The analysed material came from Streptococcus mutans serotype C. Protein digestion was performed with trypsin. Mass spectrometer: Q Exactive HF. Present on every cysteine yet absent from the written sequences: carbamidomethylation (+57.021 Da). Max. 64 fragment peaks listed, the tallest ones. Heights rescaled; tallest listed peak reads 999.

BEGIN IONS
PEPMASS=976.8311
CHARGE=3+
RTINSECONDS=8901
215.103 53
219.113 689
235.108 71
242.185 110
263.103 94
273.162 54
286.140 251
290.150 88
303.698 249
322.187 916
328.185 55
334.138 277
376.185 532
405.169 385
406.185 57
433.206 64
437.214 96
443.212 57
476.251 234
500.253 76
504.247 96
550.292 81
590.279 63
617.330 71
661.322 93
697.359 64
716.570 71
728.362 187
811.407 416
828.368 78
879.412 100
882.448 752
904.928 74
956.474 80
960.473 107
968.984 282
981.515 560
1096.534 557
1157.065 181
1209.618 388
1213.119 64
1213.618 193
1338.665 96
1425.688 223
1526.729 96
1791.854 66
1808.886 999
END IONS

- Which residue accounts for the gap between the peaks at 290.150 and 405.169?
  They sit 115.019 apart, and that matches aspartate (D) (residue mass 115.027).

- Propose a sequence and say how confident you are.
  {"AFADVLDFIKPGQTSELDVANFLDFR": 0.99}

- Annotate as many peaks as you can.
  322.187 y2; 437.214 y3; 550.292 y4; 697.359 y5; 811.407 y6; 882.448 y7; 981.515 y8; 1096.534 y9; 1209.618 y10; 1338.665 y11; 1425.688 y12; 1526.729 y13; 1808.886 y16; 904.928 y16^2; 968.984 y17^2; 1213.119 y21^2; 219.113 b2; 290.150 b3; 405.169 b4; 504.247 b5; 617.330 b6; 879.412 b8; 433.206 y7-NH3^2; 661.322 y11-NH3^2; 1791.854 y16-NH3; 960.473 y17-NH3^2; 476.251 a5; 215.103 internal-DV; 235.108 internal-DF-CO; 242.185 internal-IK; 263.103 internal-DF; 286.140 internal-ADV; 328.185 internal-DVL; 334.138 internal-FAD; 376.185 internal-LDF; 443.212 internal-DVLD

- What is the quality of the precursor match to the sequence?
  Error in ppm: +0.3 (calculated m/z 976.8308).

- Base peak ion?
  Assignment for m/z 1808.886: y16, i.e. the last 16 residues (PGQTSELDVANFLDFR), charge 1+.

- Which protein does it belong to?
  Aminopeptidase P family protein (IGS65_009205, A0AAX1K256), residues 146 to 171.

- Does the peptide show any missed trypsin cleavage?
  No missed sites.